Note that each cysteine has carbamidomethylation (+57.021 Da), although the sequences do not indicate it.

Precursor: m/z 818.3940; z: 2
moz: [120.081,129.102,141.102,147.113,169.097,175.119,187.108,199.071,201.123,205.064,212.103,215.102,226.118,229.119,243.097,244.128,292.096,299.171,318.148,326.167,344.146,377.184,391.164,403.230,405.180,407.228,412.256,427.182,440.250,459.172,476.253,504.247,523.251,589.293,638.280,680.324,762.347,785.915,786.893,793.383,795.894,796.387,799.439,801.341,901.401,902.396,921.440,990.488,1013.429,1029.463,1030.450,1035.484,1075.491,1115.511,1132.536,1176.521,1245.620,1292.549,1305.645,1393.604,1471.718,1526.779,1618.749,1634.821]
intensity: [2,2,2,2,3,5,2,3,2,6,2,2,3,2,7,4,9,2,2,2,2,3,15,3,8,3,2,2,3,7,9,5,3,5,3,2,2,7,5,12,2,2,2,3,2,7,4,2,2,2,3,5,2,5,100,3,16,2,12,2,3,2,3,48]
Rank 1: VSGM[Oxidation]LPNQGFGELDR
Certainty: confident, 99%
Modifications: oxidation on M4
Monoisotopic mass: 1634.7723 Da
Precursor error: +0.7 ppm
Bond coverage: 10 of 14
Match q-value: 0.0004
Measured neutral mass: 1634.773 Da
Stretches of unproven order: V1-S2, G9-F10, G11-E12, L13-D14
Peak annotations: {"175.119": "y1", "403.230": "y3", "589.293": "y5", "793.383": "y7", "921.440": "y8", "1035.484": "y9", "1132.536": "y10", "1245.620": "y11", "187.108": "b2", "244.128": "b3", "391.164": "b4", "504.247": "b5", "1115.511": "y10-NH3", "169.097": "b2-H2O", "226.118": "b3-H2O", "440.250": "b5-CH4SO", "476.253": "a5", "201.123": "int(LD-CO)", "205.064": "int(GM[Oxidation])", "212.103": "int(PN)", "229.119": "int(LD)", "292.096": "int(SGM[Oxidation])", "318.148": "int(GM[Oxidation]L)", "405.180": "int(SGM[Oxidation]L)", "120.081": "F immonium"}

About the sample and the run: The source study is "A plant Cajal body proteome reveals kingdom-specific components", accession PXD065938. Taxonomy: Nicotiana benthamiana. The sample: material: leaf nuclear fractions and isolated Cajal bodies; extract: fluorescence-activated sorted nuclei and particles, crosslink reversed; method: label-free, Orbitrap Exploris 480, top20 HCD; pooled peak list. Proteolysis was carried out with trypsin. Processing: isotope clusters collapsed and converted to charge 1; other peaks left as measured.